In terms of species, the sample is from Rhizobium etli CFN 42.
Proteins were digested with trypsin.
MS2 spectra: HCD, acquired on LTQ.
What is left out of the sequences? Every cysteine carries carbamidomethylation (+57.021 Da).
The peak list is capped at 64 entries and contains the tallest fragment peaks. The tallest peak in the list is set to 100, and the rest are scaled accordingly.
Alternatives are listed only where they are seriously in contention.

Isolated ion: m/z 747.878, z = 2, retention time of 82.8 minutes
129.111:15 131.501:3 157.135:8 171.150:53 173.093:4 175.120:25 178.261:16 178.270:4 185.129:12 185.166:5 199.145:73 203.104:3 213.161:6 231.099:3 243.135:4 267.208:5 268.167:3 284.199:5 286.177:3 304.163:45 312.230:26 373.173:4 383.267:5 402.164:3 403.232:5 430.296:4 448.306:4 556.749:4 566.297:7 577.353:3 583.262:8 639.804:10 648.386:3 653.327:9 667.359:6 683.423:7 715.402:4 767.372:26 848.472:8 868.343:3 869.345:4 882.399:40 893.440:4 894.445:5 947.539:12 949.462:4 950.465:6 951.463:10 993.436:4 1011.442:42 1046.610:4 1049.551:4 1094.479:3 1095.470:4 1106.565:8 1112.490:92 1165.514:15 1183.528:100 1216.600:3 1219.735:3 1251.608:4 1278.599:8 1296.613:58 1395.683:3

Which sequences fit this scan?
  VVIATEDNSYVER, 99%

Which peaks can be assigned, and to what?
1183.53,y10
1112.49,y9
199.15,b2
1296.61,y11
171.15,a2
304.16,y2
1011.44,y8
882.40,y7
767.37,y6
312.23,b3
175.12,y1
1165.51,y10-H2O
185.13,internal IA
639.80,y11-H2O²⁺
653.33,y5
583.26,y10-H2O²⁺
157.14,internal IA-CO
1278.60,y11-H2O
566.30,y4
213.16,internal VI
403.23,y3
383.27,b4
284.20,internal VIA
185.17,internal VI-CO
993.44,y8-H2O
556.75,y9²⁺
1095.47,y9-NH3
173.09,internal AT
1094.48,y9-H2O
286.18,internal IAT
231.10,internal TE
268.17,internal IAT-H2O
203.10,internal TE-CO
1395.68,y12

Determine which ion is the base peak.
Ion y10 is the peak at m/z 1183.528: the last 10 residues (ATEDNSYVER), charge 1+.

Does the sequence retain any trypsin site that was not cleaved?
Missed sites: 0.

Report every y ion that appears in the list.
y1, y2, y3, y4, y5, y6, y7, y8, y9, y10, y11 and y12.